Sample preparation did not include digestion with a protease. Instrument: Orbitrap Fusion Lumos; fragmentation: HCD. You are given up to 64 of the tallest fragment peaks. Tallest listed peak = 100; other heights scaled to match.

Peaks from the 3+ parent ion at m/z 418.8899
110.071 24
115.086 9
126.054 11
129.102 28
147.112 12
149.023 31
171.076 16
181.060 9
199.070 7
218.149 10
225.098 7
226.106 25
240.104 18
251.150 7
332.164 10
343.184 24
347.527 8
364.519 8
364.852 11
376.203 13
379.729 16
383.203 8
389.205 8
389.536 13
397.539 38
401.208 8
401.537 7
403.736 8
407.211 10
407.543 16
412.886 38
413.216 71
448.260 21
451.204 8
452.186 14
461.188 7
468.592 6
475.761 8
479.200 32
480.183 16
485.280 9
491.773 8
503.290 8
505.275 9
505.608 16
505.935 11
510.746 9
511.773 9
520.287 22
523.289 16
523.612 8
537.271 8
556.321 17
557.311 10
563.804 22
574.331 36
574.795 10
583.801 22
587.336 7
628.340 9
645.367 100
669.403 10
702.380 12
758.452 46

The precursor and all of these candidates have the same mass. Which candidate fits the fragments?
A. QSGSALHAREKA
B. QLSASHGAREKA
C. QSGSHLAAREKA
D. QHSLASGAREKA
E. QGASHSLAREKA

C, peptide QSGSHLAAREKA. Matches (b and y ions) = 7 for A, 4 for B, 10 for C, 5 for D and 4 for E.

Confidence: 0.99
Assigned peaks:
* 218.15 = y2
* 503.29 = y4
* 574.33 = y5
* 645.37 = y6
* 758.45 = y7
* 379.73 = y7++
* 448.26 = y8++
* 491.77 = y9++
* 520.29 = y10++
* 563.80 = y11++
* 376.20 = y11+++
* 485.28 = y4-H2O
* 556.32 = y5-H2O
* 557.31 = y5-NH3
* 628.34 = y6-NH3
* 511.77 = y10-NH3++
* 199.07 = b2-NH3
* 479.20 = b5-H2O
* 480.18 = b5-NH3
* 240.10 = b5-H2O++
* 332.16 = b7-H2O++
* 510.75 = b10-NH3++
* 574.80 = b11-NH3++
* 412.89 = p-H2O+++
* 413.22 = p-NH3+++
* 225.10 = int(SH)
* 251.15 = int(HL)
* 110.07 = imm H